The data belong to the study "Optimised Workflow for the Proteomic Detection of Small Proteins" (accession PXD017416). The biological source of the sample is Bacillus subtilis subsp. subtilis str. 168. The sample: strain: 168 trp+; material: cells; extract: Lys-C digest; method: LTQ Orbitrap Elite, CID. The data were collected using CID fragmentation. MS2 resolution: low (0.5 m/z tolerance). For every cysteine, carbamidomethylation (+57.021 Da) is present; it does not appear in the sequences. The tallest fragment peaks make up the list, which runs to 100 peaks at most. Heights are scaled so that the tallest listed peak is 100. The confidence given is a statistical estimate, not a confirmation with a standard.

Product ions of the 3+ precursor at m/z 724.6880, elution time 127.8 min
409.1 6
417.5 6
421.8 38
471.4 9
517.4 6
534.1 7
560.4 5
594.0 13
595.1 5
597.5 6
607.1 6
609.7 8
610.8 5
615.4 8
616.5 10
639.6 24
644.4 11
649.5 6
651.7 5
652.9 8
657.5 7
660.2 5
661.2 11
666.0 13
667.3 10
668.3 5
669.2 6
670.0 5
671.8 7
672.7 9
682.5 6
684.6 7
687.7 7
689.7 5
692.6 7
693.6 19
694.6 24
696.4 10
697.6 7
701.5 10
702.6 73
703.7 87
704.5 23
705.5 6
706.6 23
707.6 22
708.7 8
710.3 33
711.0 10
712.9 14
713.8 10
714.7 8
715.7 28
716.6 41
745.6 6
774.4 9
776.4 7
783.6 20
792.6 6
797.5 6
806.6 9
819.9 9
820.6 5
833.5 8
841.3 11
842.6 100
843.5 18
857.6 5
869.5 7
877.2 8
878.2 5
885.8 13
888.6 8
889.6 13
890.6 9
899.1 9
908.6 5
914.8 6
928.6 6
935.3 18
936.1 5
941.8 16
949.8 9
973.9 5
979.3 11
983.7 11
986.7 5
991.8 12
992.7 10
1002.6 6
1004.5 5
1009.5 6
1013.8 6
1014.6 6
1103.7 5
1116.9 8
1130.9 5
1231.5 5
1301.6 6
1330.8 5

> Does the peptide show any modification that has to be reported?
Yes, the peptide bears carbamylation on the N-terminus.

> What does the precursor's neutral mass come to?
A neutral mass of 2171.042 Da follows from (m/z − 1.00728) × 3.

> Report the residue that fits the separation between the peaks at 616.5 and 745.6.
The match is glutamate (E): gap 129.1, residue mass 129.0.

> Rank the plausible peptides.
[+43.0058]-TEEMNQIDVQVPEVGDVVK
Assignment confidence: probable, 85%

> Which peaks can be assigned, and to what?
421.8 = y8^2, 471.4 = y9^2, 517.4 = y5, 616.5 = y6, 666.0 = b11^2, 745.6 = y7, 776.4 = b6, 842.6 = y8, 843.5 = y8 isotope, 885.8 = y16^2, 889.6 = b7, 890.6 = b7 isotope, 1004.5 = b8, 1103.7 = b9, 1330.8 = b11

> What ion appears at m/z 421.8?
m/z 421.8 is due to y8^2, that is, the last 8 residues (PEVGDVVK), charge 2+.

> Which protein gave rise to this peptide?
Small ribosomal subunit protein bS1 homolog (ypfD, P38494), residues 2 to 20.